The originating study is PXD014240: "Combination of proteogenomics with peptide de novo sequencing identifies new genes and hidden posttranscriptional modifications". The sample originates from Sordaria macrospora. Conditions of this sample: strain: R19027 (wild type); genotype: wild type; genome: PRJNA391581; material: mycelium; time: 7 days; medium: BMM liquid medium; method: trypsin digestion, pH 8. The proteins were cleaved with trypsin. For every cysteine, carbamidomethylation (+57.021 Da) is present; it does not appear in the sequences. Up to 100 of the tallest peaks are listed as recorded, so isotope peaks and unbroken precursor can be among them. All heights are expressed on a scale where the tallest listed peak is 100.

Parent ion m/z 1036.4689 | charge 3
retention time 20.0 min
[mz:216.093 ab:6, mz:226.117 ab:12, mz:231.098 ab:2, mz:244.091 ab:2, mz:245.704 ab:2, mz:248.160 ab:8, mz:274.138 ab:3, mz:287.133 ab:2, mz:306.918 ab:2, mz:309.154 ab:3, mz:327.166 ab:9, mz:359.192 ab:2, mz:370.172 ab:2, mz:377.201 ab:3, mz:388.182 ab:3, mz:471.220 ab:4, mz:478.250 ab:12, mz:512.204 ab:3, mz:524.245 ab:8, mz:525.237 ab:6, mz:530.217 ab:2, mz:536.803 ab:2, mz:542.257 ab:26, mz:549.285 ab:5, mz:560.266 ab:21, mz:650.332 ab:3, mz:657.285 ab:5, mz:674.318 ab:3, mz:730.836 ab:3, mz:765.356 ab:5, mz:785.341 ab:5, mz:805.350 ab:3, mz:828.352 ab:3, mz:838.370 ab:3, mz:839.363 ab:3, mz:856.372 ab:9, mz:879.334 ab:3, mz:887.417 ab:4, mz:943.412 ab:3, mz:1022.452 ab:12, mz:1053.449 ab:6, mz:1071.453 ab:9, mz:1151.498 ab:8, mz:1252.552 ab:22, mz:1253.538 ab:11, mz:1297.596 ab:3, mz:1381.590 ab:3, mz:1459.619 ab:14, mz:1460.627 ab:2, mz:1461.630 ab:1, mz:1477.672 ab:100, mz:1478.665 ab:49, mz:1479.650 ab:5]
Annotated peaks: 226.12 int. QP | 231.10 int. TE | 244.09 int. QD | 248.16 y2 | 274.14 b3 | 287.13 int. SQA | 309.15 int. PTQ-H2O | 327.17 int. PTQ | 359.19 y3-H2O | 377.20 y3 | 388.18 int. ATSQ | 471.22 b5-H2O | 478.25 y4 | 542.26 b6-H2O | 549.29 y5 | 560.27 b6 | 650.33 y6 | 657.29 int. PTQSQD | 765.36 y7 | 838.37 y15-NH3++ | 1022.45 y9 | 1151.50 y10 | 1252.55 y11 | 1459.62 y27-NH3++ | 1477.67 y13 | 1478.67 y13 13C
Best candidate: TATSQAPTQSQDQASQPQTEQEDTATETK
Confidence in the match: probable, 90%
Alternatives: none close
Modifications: none
Molecular formula: C123H199N37O57
Precursor error: +1.2 ppm
Explained intensity: 76%
Bonds covered: 12 of 28
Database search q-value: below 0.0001
Protein: DUF6987 domain-containing protein (SMACR_01815, A0A8S9A5T4)
Position in protein: 206-234
Protein's organism: Sordaria macrospora